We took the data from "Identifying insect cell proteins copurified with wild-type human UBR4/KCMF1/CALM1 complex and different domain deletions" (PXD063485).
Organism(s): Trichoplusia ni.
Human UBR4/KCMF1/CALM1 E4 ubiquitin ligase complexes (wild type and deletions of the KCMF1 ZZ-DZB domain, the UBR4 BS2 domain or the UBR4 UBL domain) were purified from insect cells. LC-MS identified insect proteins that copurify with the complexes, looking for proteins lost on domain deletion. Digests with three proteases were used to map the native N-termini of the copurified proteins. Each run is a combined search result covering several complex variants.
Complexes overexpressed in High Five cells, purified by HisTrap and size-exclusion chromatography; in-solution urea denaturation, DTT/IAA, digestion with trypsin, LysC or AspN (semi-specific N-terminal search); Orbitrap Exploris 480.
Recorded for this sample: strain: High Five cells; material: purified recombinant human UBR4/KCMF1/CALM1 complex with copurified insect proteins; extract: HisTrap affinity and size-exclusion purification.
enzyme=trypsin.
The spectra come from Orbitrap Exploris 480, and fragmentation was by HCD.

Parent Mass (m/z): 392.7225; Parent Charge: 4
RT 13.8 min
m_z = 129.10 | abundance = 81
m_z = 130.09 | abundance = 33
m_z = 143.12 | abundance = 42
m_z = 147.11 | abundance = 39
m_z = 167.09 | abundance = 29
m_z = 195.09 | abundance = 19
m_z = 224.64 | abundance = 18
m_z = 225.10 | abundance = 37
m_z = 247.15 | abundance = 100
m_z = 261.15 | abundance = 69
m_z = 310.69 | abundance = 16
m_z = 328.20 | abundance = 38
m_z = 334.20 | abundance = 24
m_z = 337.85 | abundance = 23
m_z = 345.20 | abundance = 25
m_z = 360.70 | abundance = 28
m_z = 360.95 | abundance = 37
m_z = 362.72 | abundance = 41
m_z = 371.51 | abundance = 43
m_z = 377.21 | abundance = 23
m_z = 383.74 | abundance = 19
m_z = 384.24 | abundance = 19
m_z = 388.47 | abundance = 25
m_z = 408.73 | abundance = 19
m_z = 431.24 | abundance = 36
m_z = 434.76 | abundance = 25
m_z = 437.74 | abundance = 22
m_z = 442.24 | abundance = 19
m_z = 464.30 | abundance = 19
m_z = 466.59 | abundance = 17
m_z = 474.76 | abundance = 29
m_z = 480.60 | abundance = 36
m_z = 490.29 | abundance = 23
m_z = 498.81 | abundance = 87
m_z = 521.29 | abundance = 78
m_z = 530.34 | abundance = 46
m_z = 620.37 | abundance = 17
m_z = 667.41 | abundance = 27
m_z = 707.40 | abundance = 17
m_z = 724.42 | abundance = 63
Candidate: [+57.0215]-LRGHVSHGHGRIGK (moderate, 80%); LRGH[+57.0215]VSHGHGRIGK (very low, 5%)
The site of the modification is ambiguous.
Protein match: Large ribosomal subunit protein uL15 (LOC113508582, A0A7E5X521)
Organism: Trichoplusia ni
Matched peaks under the best match:
- y1-18, 129.10
- y1-17, 130.09
- a1, 143.12
- y1, 147.11
- internal GH-28, 167.09
- internal GH, 195.09
- internal SH, 225.10
- b4^2+, 261.15
- b5^2+, 310.69
- y6^2+, 334.20
- b6-18^2+, 345.20
- y7^2+, 362.72
- b3, 384.24
- parent-17^4+, 388.47
- y8^2+, 431.24
- b8-18^2+, 442.24
- y13^3+, 466.59
- y9^2+, 474.76
- b4, 521.29
- y5, 530.34
- b5, 620.37
- y6, 667.41
- b6, 707.40
- y7, 724.42